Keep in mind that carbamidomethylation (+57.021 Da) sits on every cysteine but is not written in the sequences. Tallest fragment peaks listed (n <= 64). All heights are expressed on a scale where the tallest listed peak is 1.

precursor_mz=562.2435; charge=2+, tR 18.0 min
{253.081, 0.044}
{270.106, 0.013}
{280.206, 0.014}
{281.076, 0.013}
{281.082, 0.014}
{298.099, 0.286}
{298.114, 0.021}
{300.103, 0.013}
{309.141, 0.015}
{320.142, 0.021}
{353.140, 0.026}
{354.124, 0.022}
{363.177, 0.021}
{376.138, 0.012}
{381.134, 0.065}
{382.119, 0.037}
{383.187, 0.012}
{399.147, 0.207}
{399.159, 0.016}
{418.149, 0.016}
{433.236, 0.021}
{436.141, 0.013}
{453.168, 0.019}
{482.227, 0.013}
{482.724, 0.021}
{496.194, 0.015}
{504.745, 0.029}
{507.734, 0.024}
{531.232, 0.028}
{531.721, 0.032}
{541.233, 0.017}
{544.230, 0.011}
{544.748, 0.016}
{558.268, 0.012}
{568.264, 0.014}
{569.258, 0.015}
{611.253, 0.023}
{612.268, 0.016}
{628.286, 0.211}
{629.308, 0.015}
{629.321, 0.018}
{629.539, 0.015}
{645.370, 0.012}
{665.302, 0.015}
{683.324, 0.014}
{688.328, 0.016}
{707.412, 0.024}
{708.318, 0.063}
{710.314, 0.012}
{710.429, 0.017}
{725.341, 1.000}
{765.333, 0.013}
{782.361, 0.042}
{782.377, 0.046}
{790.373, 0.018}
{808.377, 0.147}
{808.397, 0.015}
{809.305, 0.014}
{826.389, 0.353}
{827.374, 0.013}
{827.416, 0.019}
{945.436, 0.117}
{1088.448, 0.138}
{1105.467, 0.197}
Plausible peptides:
1) CHTPPLY[Phospho]R - 99%
Mass error: +3.8 ppm; Cleavages seen: 6 of 7; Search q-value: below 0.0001; From protein: Large ribosomal subunit protein eL20 (RPL18A, Q02543); Protein positions: 22-29; Taxon: Homo sapiens; Observed mass: 1122.472 Da; Order taken from the database: Y7-R8
Interpreted peaks:
a2+	270.106
b2+	298.099
y5++	363.177
b3-H2O+	381.134
b3+	399.147
y2+	418.149
y7++	482.227
b4+	496.194
y3+	531.232
y4-NH3+	611.253
y4+	628.286
b6-H2O+	688.328
y5-NH3+	708.318
y5+	725.341
y6-H2O+	808.377
y6+	826.389
y7-H2O+	945.436

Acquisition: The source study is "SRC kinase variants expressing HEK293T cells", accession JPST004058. Taxon: Homo sapiens. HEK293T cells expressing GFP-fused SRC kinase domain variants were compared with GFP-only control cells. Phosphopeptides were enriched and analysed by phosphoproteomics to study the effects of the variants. Recorded for this sample: strain: HEK293T; material: cell lysate; extract: TiO2 phosphopeptide enrichment. The peptides result from digestion with trypsin.